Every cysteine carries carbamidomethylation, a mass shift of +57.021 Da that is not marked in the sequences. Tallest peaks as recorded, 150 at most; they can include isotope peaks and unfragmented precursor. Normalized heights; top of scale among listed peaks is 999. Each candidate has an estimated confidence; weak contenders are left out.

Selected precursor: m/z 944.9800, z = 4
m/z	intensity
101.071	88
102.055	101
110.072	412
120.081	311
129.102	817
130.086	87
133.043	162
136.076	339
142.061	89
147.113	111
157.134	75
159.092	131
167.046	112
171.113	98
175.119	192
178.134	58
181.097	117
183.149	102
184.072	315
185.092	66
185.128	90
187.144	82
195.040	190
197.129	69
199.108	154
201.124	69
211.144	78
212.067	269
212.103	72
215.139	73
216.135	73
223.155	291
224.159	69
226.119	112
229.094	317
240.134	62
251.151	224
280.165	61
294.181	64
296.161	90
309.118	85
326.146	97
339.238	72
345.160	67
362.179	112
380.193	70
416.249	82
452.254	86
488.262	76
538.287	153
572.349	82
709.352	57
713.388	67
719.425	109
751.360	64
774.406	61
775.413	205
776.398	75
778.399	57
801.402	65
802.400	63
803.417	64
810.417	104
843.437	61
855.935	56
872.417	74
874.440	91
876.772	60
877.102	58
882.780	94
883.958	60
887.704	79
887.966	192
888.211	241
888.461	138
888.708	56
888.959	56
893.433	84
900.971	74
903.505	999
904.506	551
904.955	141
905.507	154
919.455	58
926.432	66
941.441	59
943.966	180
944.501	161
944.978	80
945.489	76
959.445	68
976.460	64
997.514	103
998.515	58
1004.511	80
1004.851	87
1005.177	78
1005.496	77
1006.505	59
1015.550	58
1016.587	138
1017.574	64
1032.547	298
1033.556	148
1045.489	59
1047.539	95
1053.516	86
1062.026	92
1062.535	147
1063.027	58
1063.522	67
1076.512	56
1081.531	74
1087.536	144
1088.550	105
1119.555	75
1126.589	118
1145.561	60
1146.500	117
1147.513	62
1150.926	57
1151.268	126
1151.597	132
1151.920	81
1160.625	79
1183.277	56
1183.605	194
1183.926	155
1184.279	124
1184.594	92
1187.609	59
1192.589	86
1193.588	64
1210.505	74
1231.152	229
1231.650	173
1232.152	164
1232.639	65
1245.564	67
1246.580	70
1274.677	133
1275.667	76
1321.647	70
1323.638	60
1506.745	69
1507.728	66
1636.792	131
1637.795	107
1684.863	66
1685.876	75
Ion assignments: 147.113 = y1 +K | 416.249 = y4 +PTA | 572.349 = y5 +R | 719.425 = y6 +F | 903.505 = y8 +PS | 452.254 = y8 2+ | 1032.547 = y9 +E | 1160.625 = y10 +K | 1274.677 = y11 +N | 774.406 = y13 2+ +CL | 874.440 = y15 2+ +EA | 997.514 = y17 2+ +FV | 1062.026 = y18 2+ +E | 1231.152 = y21 2+ +PLK | 1004.511 = y26 3+ | 1047.539 = y27 3+ +E | 1183.605 = y31 3+ | 229.094 = b2 +NN | 326.146 = b3 +P | 129.102 = y1-H2O | 130.086 = y1-NH3 | 201.124 = y2-NH3 | 801.402 = y14-NH3 2+ | 1053.516 = y18-NH3 2+ | 212.067 = b2-NH3 | 309.118 = b3-NH3 | 944.978 = p 4+ | 296.161 = internal PPT | 339.238 = internal KPL | 345.160 = internal ACL | 488.262 = internal PSFR | 538.287 = internal PPTLE | 102.055 = immonium E | 120.081 = immonium F | 133.043 = immonium C(cam) | 136.076 = immonium Y | 904.506 = y8 isotope | 905.507 = y8 2nd isotope | 1004.851 = y26 3+ isotope | 1005.177 = y26 3+ 2nd isotope | 1033.556 = y9 isotope | 1062.535 = y18 2+ isotope | 1063.027 = y18 2+ 2nd isotope | 1063.522 = y18 2+ 3rd isotope | 1231.650 = y21 2+ isotope | 1232.152 = y21 2+ 2nd isotope
Assignment: NNPPTLEGN[+0.9840]YSKPLKEFVEACLNKEPSFRPTAK (confidence 0.80); or NNPPTLEGNYSKPLKEFVEACLNKEPSFRPTAK at M+1 (confidence 0.20)
Deamidation and a 13C precursor both add about 1 Da.
Protein match: Serine/threonine-protein kinase 24 (STK24, Q9Y6E0)
Position in protein: 246-278
Neutral mass: 3775.891 Da

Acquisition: The sample derives from Homo sapiens. Sample details: strain: ZR-75-1; material: cultured breast cancer cells; health: breast carcinoma cell line; method: label-free LC-MS/MS, Q Exactive. Proteins were cut into peptides with trypsin. Fragmentation: HCD.